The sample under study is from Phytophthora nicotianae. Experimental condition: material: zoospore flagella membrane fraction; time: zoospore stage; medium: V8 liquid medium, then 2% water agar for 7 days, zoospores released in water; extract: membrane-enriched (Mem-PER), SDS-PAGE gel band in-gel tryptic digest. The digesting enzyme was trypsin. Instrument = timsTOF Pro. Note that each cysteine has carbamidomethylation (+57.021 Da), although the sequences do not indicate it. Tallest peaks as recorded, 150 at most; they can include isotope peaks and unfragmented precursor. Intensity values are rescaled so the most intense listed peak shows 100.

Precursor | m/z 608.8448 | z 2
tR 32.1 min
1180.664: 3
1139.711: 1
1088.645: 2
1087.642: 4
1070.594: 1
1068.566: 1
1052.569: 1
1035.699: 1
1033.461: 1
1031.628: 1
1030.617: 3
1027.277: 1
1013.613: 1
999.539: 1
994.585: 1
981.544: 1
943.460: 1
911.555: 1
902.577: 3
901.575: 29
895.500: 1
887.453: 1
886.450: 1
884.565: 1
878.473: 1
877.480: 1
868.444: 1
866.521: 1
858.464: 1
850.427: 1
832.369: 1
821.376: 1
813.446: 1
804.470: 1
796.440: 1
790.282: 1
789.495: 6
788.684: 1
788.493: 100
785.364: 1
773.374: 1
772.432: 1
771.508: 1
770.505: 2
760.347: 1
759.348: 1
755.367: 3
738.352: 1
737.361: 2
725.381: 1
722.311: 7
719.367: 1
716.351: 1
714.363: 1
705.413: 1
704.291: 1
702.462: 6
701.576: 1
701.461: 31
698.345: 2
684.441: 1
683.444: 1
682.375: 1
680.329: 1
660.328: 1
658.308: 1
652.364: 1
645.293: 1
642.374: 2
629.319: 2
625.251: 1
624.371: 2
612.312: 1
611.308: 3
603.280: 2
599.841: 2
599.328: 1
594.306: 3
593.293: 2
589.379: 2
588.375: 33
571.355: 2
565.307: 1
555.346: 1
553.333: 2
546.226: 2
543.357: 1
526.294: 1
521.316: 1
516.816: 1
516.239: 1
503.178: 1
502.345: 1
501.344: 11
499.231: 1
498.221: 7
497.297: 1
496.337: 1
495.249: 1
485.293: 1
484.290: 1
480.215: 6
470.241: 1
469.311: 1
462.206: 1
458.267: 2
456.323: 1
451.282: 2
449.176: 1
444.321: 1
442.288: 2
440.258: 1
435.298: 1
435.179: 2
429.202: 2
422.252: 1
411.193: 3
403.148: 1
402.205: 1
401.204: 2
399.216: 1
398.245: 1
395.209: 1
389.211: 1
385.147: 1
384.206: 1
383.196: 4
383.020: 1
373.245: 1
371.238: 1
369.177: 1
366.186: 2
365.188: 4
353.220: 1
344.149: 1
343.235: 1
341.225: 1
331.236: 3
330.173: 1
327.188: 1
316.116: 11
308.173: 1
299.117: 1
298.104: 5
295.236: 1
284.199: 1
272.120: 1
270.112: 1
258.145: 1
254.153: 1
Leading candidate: EGEISLSGILAK - 0.99
Modified residues: none | Elemental formula: C53H93N13O19 | Calculated mass: 1215.6711 Da | Matched intensity: 73% | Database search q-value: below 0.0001 | Order not shown by the fragments: A11-K12
Peak identities:
y8: 788.49
y6: 588.38
y7: 701.46
y9: 901.58
y5: 501.34
b3: 316.12
b5-H2O: 498.22
y8 iso1: 789.50
y7 iso1: 702.46
b3-H2O: 298.10
y11: 1087.64
b4-H2O: 411.19
y3: 331.24
y9 iso1: 902.58
y10: 1030.62
b6-H2O: 611.31
b8-H2O: 755.37
b4: 429.20
b7-H2O: 698.35
a4: 401.20
prec-H2O²⁺: 599.84
y9-H2O²⁺: 442.29
b6: 629.32
y6 iso1: 589.38
y11 iso1: 1088.65
b5: 516.24
y4: 444.32
b9-H2O: 868.44
b8: 773.37
b7: 716.35
y7-H2O: 683.44
y5 iso1: 502.35
b6-H2O iso1: 612.31
a4 iso1: 402.21
b9: 886.45
b10: 999.54
b11-H2O: 1052.57
y10 iso1: 1031.63
a9: 858.46
int LSG: 258.15
y7-H2O iso1: 684.44
b9 iso1: 887.45
int GIL: 284.20